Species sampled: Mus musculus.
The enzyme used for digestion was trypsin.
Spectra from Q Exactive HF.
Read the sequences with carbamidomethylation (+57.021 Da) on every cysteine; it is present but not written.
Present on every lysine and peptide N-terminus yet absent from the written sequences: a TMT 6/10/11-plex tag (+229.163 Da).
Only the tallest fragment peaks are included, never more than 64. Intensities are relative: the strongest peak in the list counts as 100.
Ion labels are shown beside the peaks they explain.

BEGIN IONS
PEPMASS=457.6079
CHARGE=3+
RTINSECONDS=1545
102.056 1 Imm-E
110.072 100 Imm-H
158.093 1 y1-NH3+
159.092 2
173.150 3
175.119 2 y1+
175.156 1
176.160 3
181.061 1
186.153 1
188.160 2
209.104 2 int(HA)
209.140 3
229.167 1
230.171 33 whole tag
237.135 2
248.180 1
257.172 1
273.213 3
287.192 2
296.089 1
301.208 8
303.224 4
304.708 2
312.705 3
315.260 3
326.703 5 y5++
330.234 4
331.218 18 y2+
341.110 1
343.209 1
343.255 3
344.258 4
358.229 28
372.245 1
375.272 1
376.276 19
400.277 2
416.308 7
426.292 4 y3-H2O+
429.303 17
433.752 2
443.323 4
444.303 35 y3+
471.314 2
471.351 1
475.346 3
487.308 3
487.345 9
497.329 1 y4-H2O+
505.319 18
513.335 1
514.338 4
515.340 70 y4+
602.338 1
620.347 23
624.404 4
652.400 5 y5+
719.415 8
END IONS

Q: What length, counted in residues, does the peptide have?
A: 9 residues long.

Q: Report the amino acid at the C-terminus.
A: Arginine, symbol R.

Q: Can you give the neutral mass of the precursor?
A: The m/z less the proton mass (1.00728), all multiplied by 3, is 1369.802 Da.

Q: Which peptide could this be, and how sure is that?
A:
  FRGEHALRR 85%
  other 15%

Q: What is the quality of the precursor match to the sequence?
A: The theoretical m/z is 457.6037, which gives an error of +9.1 ppm.

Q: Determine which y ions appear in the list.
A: y1, y2, y3, y4 and y5.

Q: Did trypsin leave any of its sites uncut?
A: 2, C-terminal to R2 and R8.

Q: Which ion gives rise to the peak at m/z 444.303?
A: The peak at m/z 444.303 is assigned to y3+, which represents the last 3 residues (LRR), charge 1+.